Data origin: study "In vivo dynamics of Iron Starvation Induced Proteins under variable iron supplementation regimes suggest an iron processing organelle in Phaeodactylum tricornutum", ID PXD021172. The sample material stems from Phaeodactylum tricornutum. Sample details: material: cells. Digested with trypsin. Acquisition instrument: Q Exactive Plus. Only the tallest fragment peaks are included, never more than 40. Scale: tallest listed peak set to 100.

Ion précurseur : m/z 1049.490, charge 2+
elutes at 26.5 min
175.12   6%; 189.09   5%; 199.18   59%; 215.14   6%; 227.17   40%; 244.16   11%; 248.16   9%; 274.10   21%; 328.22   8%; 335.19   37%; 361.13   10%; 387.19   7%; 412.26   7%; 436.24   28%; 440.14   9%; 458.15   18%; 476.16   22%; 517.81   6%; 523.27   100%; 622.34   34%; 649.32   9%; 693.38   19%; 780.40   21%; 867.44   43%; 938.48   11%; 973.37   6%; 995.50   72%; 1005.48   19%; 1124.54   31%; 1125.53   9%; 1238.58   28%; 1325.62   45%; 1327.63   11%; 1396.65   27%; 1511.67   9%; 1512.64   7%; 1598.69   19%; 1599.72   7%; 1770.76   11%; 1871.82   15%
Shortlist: {"IITGDSDASNEGASSAVSTSTK": "almost certain, 99%"}
Calculated monoisotopic mass: 2096.9710 Da
Share of listed intensity explained: 83%
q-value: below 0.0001
Protein: AAA+ ATPase domain-containing protein (PHATR_28219, B5Y3S3)
Observed mass: 2096.965 Da
Labelled peaks: 523.27 = y5, 995.50 = y11, 199.18 = a2, 1325.62 = y14, 867.44 = y9, 227.17 = b2, 335.19 = y3, 622.34 = y6, 1124.54 = y12, 1238.58 = y13, 436.24 = y4, 1396.65 = y15, 274.10 = int TGD, 780.40 = y8, 1598.69 = y17, 693.38 = y7, 1871.82 = y20, 938.48 = y10, 1770.76 = y19, 361.13 = int TGDS, 1511.67 = y16, 248.16 = y2, 328.22 = b3, 387.19 = int ITGD, 215.14 = int IT, 189.09 = int ST